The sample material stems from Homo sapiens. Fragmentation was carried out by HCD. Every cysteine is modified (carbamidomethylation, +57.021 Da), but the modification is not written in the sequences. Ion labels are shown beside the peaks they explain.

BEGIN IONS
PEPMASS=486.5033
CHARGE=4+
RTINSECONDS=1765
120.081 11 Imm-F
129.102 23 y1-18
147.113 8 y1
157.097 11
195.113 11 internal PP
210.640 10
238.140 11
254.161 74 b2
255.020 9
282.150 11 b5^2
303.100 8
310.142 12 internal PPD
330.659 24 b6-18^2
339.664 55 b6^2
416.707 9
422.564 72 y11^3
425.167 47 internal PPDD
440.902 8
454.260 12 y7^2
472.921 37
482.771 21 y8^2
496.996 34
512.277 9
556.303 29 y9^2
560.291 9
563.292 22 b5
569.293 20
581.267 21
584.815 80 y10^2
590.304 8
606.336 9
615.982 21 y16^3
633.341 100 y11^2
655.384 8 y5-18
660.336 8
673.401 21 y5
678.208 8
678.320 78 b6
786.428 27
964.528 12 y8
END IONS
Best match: PRPPDDPGFGPHQRLEK
Assignment confidence: 99%
Elemental formula: C86H131N27O25
Calculated monoisotopic mass: 1941.9809 Da
Precursor error: +1.6 ppm
Intensity explained: 75%
Bond coverage: 10 of 16
Protein's organism: Homo sapiens
Observed mass: 1941.984 Da
Residues the ladder does not order: P3-D5, P11-H12, Q13-E16